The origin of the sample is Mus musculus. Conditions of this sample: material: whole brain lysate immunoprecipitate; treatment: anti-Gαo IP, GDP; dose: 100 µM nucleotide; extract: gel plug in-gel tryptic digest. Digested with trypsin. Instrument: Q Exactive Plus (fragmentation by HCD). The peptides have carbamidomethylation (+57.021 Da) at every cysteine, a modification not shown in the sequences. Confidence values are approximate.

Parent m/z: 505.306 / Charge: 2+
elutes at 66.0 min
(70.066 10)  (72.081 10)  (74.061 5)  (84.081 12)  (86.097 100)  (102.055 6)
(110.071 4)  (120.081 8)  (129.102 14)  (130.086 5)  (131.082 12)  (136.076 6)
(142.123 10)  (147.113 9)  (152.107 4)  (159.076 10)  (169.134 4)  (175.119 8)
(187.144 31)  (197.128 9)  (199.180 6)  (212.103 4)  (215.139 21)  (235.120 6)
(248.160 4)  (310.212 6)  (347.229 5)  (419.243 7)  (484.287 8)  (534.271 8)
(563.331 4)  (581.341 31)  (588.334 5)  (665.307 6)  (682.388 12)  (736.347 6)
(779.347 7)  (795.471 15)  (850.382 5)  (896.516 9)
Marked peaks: {"147.11": "y1", "347.23": "y3", "484.29": "y4", "581.34": "y5", "682.39": "y6", "795.47": "y7", "896.52": "y8", "215.14": "b2", "129.10": "y1-18", "130.09": "y1-17", "563.33": "y5-18", "197.13": "b2-18", "310.21": "b3-18", "187.14": "a2", "235.12": "int. PH", "70.07": "imm(P)", "74.06": "imm(T)", "84.08": "imm(K-17)", "86.10": "imm(L/I)", "110.07": "imm(H)"}
Plausible peptides:
1. LTLTPHSLK | very high
Mods: none | Molecular formula: C46H80N12O13 | Calculated monoisotopic mass: 1008.5968 Da | Matched intensity: 70% | Source protein: Synaptosomal-associated protein 47 (Snap47, Q8R570) | Protein's organism: Mus musculus | Residues the ladder does not order: S7-L8